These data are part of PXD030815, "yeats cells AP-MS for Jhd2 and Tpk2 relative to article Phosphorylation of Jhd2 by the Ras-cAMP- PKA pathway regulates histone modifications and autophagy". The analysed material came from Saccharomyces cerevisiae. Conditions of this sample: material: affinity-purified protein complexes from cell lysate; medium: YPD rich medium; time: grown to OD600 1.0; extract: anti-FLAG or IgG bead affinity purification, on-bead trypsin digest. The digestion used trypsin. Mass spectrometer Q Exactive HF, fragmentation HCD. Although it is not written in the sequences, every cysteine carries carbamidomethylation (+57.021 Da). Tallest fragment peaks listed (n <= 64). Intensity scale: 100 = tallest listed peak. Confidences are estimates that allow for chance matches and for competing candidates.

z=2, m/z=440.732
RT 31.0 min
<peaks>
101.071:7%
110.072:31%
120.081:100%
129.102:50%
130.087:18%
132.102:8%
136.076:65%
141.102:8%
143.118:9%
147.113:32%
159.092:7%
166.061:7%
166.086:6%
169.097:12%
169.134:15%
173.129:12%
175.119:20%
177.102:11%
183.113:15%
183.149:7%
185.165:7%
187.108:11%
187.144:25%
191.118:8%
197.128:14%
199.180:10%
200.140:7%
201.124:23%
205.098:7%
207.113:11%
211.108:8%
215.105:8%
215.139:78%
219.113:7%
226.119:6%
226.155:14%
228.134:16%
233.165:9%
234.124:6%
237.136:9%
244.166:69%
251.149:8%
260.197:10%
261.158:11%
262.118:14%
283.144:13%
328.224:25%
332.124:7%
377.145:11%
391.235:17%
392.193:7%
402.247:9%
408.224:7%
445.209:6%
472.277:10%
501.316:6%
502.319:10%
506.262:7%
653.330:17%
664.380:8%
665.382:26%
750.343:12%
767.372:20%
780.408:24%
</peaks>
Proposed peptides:
1. INFDFPK (high)
Molecular formula: C43H61N9O11
Theoretical neutral mass: 879.4491 Da
Protein match: ATP-dependent RNA helicase DHH1 (DHH1, P39517)
Protein positions: 356-362
Species: Saccharomyces cerevisiae
Neutral mass: 879.449 Da
Peak annotations:
<peaks>
101.071:7% "?"
110.072:31% "?"
120.081:100% "imm. F"
129.102:50% "y1-18"
130.087:18% "y1-17"
132.102:8% "?"
136.076:65% "?"
141.102:8% "?"
143.118:9% "?"
147.113:32% "y1"
159.092:7% "?"
166.061:7% "?"
166.086:6% "?"
169.097:12% "?"
169.134:15% "?"
173.129:12% "?"
175.119:20% "?"
177.102:11% "?"
183.113:15% "?"
183.149:7% "?"
185.165:7% "?"
187.108:11% "?"
187.144:25% "?"
191.118:8% "?"
197.128:14% "?"
199.180:10% "?"
200.140:7% "a2"
201.124:23% "?"
205.098:7% "?"
207.113:11% "?"
211.108:8% "b2-17"
215.105:8% "?"
215.139:78% "?"
219.113:7% "?"
226.119:6% "?"
226.155:14% "y2-18"
228.134:16% "b2"
233.165:9% "?"
234.124:6% "?"
237.136:9% "?"
244.166:69% "y2"
251.149:8% "?"
260.197:10% "?"
261.158:11% "?"
262.118:14% "?"
283.144:13% "?"
328.224:25% "?"
332.124:7% "?"
377.145:11% "NFD internal"
391.235:17% "y3"
392.193:7% "?"
402.247:9% "?"
408.224:7% "?"
445.209:6% "?"
472.277:10% "?"
501.316:6% "?"
502.319:10% "?"
506.262:7% "y4"
653.330:17% "y5"
664.380:8% "?"
665.382:26% "?"
750.343:12% "y6-17"
767.372:20% "y6"
780.408:24% "?"
</peaks>